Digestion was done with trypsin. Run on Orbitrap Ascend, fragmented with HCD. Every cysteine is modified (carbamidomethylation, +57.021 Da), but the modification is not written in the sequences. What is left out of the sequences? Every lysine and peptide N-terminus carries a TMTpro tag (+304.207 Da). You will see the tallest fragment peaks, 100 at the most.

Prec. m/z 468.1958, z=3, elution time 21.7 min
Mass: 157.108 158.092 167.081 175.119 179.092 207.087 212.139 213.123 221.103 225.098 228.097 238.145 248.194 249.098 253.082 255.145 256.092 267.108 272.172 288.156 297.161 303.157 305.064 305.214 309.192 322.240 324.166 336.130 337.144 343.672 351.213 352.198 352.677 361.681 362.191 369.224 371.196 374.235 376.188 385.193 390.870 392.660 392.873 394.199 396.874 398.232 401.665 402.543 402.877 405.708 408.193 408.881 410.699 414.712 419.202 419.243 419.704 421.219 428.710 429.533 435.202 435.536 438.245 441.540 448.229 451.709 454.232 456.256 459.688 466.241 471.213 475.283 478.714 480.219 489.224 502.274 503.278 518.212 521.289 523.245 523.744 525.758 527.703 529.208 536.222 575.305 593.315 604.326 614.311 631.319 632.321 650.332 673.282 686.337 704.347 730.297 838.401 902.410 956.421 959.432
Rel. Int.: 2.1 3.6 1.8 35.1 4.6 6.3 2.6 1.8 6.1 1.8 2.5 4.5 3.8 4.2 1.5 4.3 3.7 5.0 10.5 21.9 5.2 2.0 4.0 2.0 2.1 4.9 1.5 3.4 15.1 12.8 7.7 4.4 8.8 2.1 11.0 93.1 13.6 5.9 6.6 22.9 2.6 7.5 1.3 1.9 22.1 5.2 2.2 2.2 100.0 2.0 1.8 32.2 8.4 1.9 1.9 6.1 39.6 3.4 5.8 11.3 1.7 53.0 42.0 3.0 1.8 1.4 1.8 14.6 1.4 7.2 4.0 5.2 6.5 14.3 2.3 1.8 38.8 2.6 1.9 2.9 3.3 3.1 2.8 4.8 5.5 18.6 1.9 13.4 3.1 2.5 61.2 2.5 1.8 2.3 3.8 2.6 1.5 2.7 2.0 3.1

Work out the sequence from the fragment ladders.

The neutral mass is 1401.566 Da for the 3+ precursor at m/z 468.1958.

Series: y; read from: C-terminus; start: water plus a proton (19.018):
y1 175.119: +156.101 = R
y2 272.172: +97.053 = P
y3 369.224: +97.052 = P
y4 536.222: +166.998 = S(+79.97)
y5 673.282: +137.060 = H
MH+ minus the last y ion: 729.29 = residues left unassigned

From these steps alone: (729.29 Da)HS[Phospho]PPR.

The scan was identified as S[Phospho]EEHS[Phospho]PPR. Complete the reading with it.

[TMTpro]-S[Phospho]EE accounts for the 729.29 gap (calc. 729.291).
The peptide's calculated mass is 1401.565 Da.

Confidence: very high, 99%
Fragment annotation:
mz,ion
157.108,y1-H2O
158.092,y1-NH3
175.119,y1
225.098,y5+++
249.098,int(EH-H2O)
255.145,y2-NH3
267.108,int(EH)
272.172,y2
288.156,y5-H3PO4++
305.064,int(HS[Phospho])
305.214,whole tag
337.144,y5++
351.213,y3-H2O
352.198,y3-NH3
352.677,y6-H3PO4++
369.224,y3
385.193,b4-H3PO4++
392.660,y6-H2O++
401.665,y6++
435.536,parent-H3PO4+++
438.245,y4-H3PO4
503.278,b2-H3PO4
518.212,y4-H2O
536.222,y4
575.305,y5-H3PO4
632.321,b3-H3PO4
673.282,y5
704.347,y6-H3PO4
730.297,b3